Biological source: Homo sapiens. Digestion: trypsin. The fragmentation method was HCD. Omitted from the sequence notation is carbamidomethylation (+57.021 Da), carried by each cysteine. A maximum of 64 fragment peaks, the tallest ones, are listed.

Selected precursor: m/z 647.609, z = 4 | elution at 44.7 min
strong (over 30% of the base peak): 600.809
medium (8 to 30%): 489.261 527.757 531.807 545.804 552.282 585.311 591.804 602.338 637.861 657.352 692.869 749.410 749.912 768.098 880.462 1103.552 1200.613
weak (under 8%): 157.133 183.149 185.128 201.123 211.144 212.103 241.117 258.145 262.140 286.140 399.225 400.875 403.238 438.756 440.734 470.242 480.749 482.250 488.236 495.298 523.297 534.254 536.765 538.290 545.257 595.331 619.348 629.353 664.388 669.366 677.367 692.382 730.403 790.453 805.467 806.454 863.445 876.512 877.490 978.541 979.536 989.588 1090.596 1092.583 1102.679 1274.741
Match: N(deam)GLLNRPNPLLALPPARPHGPEDK
Confidence: 0.99
PTMs: deamidation on N1
Formula: C115H187N35O33
Calculated mass: 2586.4031 Da
Backbone bonds with an ion: 14 of 23
Protein match: Patatin-like phospholipase domain-containing protein 2 (PNPLA2, Q96AD5)
Location: 252-275
Protein's organism: Homo sapiens
Residues the ladder does not order: N1-L3, P7-N8, P15-H19, P21-E22, D23-K24
Fragment assignments:
  262.140 y2
  488.236 y4
  545.257 y5
  1103.552 y10
  552.282 y10^2+
  1200.613 y11
  600.809 y11^2+
  400.875 y11^3+
  657.352 y12^2+
  692.869 y13^2+
  749.410 y14^2+
  692.382 y19^3+
  730.403 y20^3+
  768.098 y21^3+
  286.140 b3
  399.225 b4
  669.366 b6
  880.462 b8
  440.734 b8^2+
  489.261 b9^2+
  1090.596 b10
  545.804 b10^2+
  602.338 b11^2+
  637.861 b12^2+
  591.804 y11-H2O^2+
  863.445 b8-NH3
  480.749 b9-NH3^2+
  629.353 b12-NH3^2+
  258.145 a3
  157.133 internal LA-CO
  183.149 internal PL-CO
  185.128 internal LA
  211.144 internal PL
  212.103 internal PN
  482.250 internal NRPN
  749.912 y14^2+ isotope